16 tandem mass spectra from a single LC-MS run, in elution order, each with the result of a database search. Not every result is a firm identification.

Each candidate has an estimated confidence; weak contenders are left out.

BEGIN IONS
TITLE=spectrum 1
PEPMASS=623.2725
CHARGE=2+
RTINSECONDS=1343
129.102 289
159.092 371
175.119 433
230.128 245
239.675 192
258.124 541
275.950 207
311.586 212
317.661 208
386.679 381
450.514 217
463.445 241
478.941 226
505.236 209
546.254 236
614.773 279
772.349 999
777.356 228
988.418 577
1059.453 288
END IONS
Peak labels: 159.092: imm(W), 175.119: y1, 230.128: a2, 258.124: b2, 386.679: y6(2+), 546.254: y4, 772.349: y6, 988.418: y8, 1059.453: y9
Assignment: WASEPEHD[Dehydrated]HR 85%
Molecular formula: C54H72N18O17 | Calculated monoisotopic mass: 1244.5323 Da | Precursor mass error: -1.5 ppm | Share of listed intensity explained: 62% | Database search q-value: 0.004 | From protein: Cytochrome c1, heme protein, mitochondrial (CYC1, P08574)

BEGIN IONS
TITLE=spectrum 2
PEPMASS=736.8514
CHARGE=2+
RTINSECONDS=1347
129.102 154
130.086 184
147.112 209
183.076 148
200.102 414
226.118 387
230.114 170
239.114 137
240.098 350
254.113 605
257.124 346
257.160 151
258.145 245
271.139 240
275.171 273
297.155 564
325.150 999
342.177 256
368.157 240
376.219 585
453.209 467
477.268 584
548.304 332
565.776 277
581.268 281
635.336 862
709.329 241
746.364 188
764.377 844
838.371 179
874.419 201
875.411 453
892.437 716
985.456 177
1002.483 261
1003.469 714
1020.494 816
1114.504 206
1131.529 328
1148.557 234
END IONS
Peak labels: 129.102: y1-H2O, 130.086: y1-NH3, 147.112: y1, 183.076: b2, 200.102: AQ internal, 226.118: a3, 230.114: TQ internal, 254.113: b3, 257.124: QQ internal, 257.160: y2-H2O, 258.145: y2-NH3, 271.139: AAQ internal, 275.171: y2, 297.155: a4, 325.150: b4, 342.177: AAAQ internal, 376.219: y3, 453.209: b5, 477.268: y4, 548.304: y5, 565.776: y10-H2O(2+), 581.268: b6, 635.336: y6, 709.329: b7, 746.364: y7-H2O, 764.377: y7, 838.371: b8, 874.419: y8-H2O, 875.411: y8-NH3, 892.437: y8, 1002.483: y9-H2O, 1003.469: y9-NH3, 1020.494: y9, 1131.529: y10-NH3, 1148.557: y10
Assignment: [Glu->pyro-Glu]-EAAAQQQESATTQK 75%

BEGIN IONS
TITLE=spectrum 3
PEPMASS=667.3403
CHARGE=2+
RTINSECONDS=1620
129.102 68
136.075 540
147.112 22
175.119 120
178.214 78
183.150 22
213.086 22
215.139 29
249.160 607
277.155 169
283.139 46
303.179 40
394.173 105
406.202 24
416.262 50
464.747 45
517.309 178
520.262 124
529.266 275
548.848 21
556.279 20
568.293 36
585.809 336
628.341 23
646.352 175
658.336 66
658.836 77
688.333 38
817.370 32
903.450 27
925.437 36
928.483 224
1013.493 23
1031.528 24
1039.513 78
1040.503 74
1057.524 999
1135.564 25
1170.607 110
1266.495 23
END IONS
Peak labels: 136.075: imm(Y), 175.119: y1, 215.139: TL internal, 249.160: a2, 277.155: b2, 283.139: N[Ammonia-loss]GK internal, 303.179: y2, 406.202: b3, 416.262: y3, 464.747: y8(2+), 517.309: y4, 520.262: y9-H2O(2+), 529.266: y9(2+), 585.809: y10(2+), 628.341: y5-H2O, 646.352: y5, 658.336: parent-H2O(2+), 658.836: parent-H2O(2+) M+1, 688.333: b6, 817.370: b7, 928.483: y8, 1013.493: b9-H2O, 1039.513: y9-H2O, 1040.503: y9-NH3, 1057.524: y9, 1170.607: y10
Assignment: YLEN[Ammonia-loss]GKETLQR 75%

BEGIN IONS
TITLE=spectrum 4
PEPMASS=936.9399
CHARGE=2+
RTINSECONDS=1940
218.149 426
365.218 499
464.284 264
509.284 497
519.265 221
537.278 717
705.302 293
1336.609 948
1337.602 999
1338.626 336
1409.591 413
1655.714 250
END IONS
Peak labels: 218.149: y2, 365.218: y3, 464.284: y4, 509.284: a5, 519.265: b5-H2O, 537.278: b5, 705.302: b14(2+), 1336.609: y13, 1337.602: y13 M+1, 1409.591: b14, 1655.714: b16
Assignment: LGTQHPESN[Deamidated]SAGNDVFAK 30% / LGTQHPESNSAGN[Deamidated]DVFAK 20%

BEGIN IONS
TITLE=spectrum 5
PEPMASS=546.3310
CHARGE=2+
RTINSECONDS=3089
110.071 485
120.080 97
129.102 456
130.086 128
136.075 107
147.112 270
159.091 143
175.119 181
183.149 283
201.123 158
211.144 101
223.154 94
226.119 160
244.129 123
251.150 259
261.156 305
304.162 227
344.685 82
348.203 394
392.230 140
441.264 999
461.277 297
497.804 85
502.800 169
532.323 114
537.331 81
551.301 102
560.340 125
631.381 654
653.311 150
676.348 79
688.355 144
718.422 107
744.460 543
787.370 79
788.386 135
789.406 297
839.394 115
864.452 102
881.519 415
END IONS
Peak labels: 110.071: imm(H), 129.102: y1-H2O, 130.086: y1-NH3, 147.112: y1, 183.149: a2, 201.123: SL internal, 211.144: b2, 223.154: LH-CO internal, 244.129: y2-NH3, 251.150: LH internal, 261.156: y2, 348.203: b3, 441.264: y8(2+), 497.804: y9(2+), 532.323: b5, 537.331: parent-H2O(2+), 560.340: y5, 718.422: b7, 744.460: y7, 881.519: y8
Assignment: PLHLAVSLNK 99%
Molecular formula: C50H86N14O13 | Calculated monoisotopic mass: 1090.6499 Da | Precursor mass error: -2.2 ppm | Share of listed intensity explained: 61% | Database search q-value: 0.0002 | From protein: S-arrestin (SAG, P10523)

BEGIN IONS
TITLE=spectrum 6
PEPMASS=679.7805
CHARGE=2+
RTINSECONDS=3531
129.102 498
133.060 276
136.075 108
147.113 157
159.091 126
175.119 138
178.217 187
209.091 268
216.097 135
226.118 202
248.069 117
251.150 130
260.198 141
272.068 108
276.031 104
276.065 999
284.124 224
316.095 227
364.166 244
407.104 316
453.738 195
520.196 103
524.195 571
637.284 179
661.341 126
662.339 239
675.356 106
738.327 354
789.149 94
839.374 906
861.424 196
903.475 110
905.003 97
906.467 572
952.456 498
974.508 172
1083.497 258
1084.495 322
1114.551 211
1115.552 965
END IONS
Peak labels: 129.102: y1-H2O, 147.113: y1, 248.069: a2, 276.065: b2, 364.166: y3, 407.104: b3, 524.195: y4, 637.284: y5, 738.327: y6, 839.374: y7, 952.456: y8, 1083.497: y9, 1084.495: y9 M+1
Assignment: N[Deamidated]C[Carbamidomethyl]MLTTIC[Carbamidomethyl]C[Carbamidomethyl]GK 99%
Molecular formula: C52H91N15O19S4 | Calculated monoisotopic mass: 1357.5499 Da | Precursor mass error: -2.5 ppm | Share of listed intensity explained: 49% | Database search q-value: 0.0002 | From protein: Rhodopsin (RHO, P08100)

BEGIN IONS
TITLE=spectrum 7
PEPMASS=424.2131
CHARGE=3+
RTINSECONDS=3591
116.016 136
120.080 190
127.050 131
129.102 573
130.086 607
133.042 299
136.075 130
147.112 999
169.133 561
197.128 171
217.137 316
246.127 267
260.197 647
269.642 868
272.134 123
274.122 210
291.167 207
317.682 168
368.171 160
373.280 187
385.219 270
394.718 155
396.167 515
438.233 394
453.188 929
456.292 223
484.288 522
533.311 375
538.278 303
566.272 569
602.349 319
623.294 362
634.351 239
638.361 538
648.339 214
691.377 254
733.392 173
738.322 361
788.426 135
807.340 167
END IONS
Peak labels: 120.080: imm(F), 129.102: y1-H2O, 130.086: y1-NH3, 133.042: imm(C(cam)), 147.112: y1, 246.127: C[Carbamidomethyl]I-CO internal, 260.197: y2, 274.122: C[Carbamidomethyl]I internal, 368.171: a3, 373.280: y3, 396.167: b3, 438.233: y8(2+), 453.188: b4, 533.311: y4, 538.278: a5, 566.272: b5, 623.294: b6, 648.339: y5, 738.322: b7
Assignment: [Glu->pyro-Glu]-EFHGLGDC[Carbamidomethyl]IIK 65%

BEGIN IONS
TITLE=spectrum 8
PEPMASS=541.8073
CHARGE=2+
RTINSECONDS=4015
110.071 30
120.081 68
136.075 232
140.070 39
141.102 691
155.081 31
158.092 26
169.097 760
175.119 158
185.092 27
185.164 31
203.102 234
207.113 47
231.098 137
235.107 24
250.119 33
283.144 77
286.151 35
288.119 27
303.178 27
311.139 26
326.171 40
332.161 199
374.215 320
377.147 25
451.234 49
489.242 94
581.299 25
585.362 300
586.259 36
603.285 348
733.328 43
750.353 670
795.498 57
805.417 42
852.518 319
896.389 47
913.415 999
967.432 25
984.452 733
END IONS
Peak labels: 203.102: a2, 231.098: b2, 288.119: b3, 585.362: y5, 795.498: y7, 805.417: b8-H2O, 852.518: y8
Assignment: TEGPIPEVLK 45%

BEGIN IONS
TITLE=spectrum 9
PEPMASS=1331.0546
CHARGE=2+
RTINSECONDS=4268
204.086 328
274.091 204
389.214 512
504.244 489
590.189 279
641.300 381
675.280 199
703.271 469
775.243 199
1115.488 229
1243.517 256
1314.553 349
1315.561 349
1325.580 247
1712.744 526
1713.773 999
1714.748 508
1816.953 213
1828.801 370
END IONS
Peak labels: 389.214: y4, 504.244: y5, 590.189: b6, 641.300: y6, 675.280: a7, 703.271: b7, 1243.517: y11, 1314.553: y12, 1315.561: y12 M+1
Assignment: GC[Carbamidomethyl]AADDIMDPTSLAETQEDHN[Deamidated]GGQK 90%
Molecular formula: C105H165N31O46S2 | Calculated monoisotopic mass: 2660.0966 Da | Precursor mass error: -0.7 ppm | Share of listed intensity explained: 46% | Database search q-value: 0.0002 | From protein: Integrin beta-2 (ITGB2, P05107)

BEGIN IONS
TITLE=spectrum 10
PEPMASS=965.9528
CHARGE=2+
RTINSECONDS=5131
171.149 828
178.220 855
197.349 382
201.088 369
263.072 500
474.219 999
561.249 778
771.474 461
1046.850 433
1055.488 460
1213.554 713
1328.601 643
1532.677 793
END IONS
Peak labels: 171.149: a2, 201.088: AE internal, 474.219: y4, 561.249: y5, 1055.488: y10, 1213.554: y12, 1328.601: y13, 1532.677: y15
Assignment: VVAEGFDSAN[Ammonia-loss]GINISPDDK 20% / VVAEGFDSANGIN[Ammonia-loss]ISPDDK 20%

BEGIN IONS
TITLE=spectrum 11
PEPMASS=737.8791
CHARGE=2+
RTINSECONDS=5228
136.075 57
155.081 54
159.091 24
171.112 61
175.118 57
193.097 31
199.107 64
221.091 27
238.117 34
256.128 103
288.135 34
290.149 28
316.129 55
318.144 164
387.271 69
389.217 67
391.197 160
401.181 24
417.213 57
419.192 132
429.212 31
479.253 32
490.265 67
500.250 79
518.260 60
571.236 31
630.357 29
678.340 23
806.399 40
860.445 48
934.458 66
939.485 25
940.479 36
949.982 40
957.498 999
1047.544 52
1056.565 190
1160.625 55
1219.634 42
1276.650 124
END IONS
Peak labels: 136.075: imm(Y), 155.081: PG internal, 171.112: a2, 175.118: y1, 193.097: GY-CO internal, 199.107: b2, 221.091: GY internal, 238.117: b3-H2O, 256.128: b3, 318.144: PGY internal, 387.271: y3, 391.197: a4, 401.181: b4-H2O, 417.213: PGYV internal, 419.192: b4, 479.253: y8(2+), 490.265: a5, 500.250: b5-H2O, 518.260: b5, 571.236: PTEQD internal, 630.357: y5, 860.445: y7, 939.485: y8-H2O, 940.479: y8-NH3, 957.498: y8, 1056.565: y9, 1219.634: y10, 1276.650: y11
Assignment: TPGYVPTEQDVLR 99%
Molecular formula: C65H103N17O22 | Calculated monoisotopic mass: 1473.7464 Da | Precursor mass error: -1.8 ppm | Share of listed intensity explained: 85% | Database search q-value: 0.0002 | From protein: Guanine nucleotide-binding protein G(t) subunit alpha-1 (GNAT1, P11488) | Termini: one end was not made by the enzyme

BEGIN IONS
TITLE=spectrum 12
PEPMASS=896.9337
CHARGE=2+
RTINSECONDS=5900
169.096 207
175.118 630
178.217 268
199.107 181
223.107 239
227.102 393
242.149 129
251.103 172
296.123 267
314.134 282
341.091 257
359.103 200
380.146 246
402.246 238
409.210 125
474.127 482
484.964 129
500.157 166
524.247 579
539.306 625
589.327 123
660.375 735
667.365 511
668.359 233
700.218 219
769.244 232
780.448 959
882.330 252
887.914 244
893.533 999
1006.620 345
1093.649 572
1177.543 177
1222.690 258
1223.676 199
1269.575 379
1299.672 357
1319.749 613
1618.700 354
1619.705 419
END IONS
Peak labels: 175.118: y1, 199.107: PE-CO internal, 227.102: PE internal, 242.149: LQ internal, 296.123: PES-H2O internal, 314.134: PES internal, 341.091: b3-H2O, 359.103: b3, 402.246: y3, 474.127: b4, 539.306: y4, 660.375: y11(2+), 667.365: y5, 700.218: b6, 769.244: b7-H2O, 780.448: y6, 882.330: b8-H2O, 893.533: y7, 1006.620: y8, 1093.649: y9, 1222.690: y10, 1319.749: y11
Assignment: C[Carbamidomethyl]SQ[Ammonia-loss]DPESLLLQHNLR 75%

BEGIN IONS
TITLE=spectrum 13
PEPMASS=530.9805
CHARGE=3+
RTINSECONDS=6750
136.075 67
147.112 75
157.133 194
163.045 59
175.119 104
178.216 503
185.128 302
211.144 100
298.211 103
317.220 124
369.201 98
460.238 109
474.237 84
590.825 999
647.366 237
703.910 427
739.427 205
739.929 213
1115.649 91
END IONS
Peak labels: 157.133: a2, 175.119: y1, 185.128: b2, 211.144: LP internal, 298.211: b3, 590.825: y10(2+), 647.366: y11(2+), 703.910: y12(2+), 739.427: y13(2+), 739.929: y13(2+) M+1
Assignment: IALLPLLQAETD[Dehydrated]RR 25% / IALLPLLQAET[Dehydrated]DRR 10% / IALLPLLQAE[Dehydrated]TDRR 5%

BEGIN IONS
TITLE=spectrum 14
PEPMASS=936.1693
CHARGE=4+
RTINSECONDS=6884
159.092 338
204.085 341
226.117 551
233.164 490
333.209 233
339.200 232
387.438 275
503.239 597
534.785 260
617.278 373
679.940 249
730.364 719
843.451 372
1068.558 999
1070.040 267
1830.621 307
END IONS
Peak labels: 159.092: imm(W), 226.117: PQ internal, 233.164: a2, 339.200: PQI internal, 503.239: y4, 534.785: y9(2+), 617.278: y5, 730.364: y6, 843.451: y7, 1068.558: y9
Assignment: FIPDPNAEKPDDWNEDTDGEWEAPQILNPAC[Carbamidomethyl]R via the M+2 peak 55%

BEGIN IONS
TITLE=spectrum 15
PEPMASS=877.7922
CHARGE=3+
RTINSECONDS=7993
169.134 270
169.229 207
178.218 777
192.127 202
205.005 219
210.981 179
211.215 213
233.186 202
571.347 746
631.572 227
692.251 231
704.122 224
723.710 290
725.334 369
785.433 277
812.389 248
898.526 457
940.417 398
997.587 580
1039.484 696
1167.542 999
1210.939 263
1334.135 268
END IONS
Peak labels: 571.347: y5, 725.334: b6, 785.433: y7, 898.526: y8, 940.417: b8, 997.587: y9, 1039.484: b9, 1167.542: b10
Assignment: D[Dehydrated]YIDHVSQVQPVDGVVLVDPDLVK 20% / DYID[Dehydrated]HVSQVQPVDGVVLVDPDLVK 20%

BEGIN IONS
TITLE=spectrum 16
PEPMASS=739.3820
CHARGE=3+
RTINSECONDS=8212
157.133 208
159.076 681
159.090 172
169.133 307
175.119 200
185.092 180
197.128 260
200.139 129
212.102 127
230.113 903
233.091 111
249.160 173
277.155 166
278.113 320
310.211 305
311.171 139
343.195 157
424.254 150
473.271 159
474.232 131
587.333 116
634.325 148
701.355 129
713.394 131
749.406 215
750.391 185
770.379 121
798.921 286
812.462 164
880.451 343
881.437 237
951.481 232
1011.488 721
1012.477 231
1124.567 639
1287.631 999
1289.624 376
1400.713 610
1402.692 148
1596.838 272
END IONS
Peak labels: 159.076: b2, 169.133: PV-CO internal, 175.119: y1, 197.128: PV internal, 212.102: b3-H2O, 230.113: b3, 249.160: IY-CO internal, 277.155: IY internal, 278.113: YN internal, 310.211: PVI internal, 311.171: NPV internal, 343.195: b4, 424.254: NPVI internal, 474.232: YNPV internal, 749.406: y5, 750.391: y11(2+), 798.921: y12(2+), 880.451: y6, 1011.488: y7, 1124.567: y8, 1287.631: y9, 1400.713: y10, 1596.838: y12
Assignment: SAAIYNPVIYIMMNK[Carbamidomethyl]QFR 65%

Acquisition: Sampled organism(s): Homo sapiens. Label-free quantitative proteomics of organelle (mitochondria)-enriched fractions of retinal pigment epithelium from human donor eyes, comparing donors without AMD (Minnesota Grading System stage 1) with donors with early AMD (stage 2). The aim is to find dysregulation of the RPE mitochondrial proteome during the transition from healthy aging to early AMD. The digesting enzyme was trypsin. MS instrument: Orbitrap Fusion Lumos.